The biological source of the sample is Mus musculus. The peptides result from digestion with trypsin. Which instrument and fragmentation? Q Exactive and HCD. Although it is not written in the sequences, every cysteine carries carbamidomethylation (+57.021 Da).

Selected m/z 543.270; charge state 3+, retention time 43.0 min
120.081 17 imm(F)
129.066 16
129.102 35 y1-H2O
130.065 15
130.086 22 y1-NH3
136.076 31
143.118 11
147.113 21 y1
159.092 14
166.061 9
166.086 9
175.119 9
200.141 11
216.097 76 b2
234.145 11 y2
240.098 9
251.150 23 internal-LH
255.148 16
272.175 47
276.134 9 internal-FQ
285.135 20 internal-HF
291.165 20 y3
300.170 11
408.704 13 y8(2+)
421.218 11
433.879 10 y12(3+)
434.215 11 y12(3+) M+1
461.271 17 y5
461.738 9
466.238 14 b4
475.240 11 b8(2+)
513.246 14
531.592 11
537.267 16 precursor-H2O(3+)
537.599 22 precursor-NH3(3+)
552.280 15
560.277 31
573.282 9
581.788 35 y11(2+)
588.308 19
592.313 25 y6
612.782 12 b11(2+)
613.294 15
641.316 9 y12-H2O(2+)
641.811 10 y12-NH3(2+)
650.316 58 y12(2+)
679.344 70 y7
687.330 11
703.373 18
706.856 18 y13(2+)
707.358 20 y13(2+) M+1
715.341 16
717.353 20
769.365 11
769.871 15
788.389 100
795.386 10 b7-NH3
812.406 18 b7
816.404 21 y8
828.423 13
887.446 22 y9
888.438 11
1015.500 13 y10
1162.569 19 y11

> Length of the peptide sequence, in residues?
Its length is 15 residues.

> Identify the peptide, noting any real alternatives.
#1 TNLHFQAHSMGLGSK (almost certain, 99%)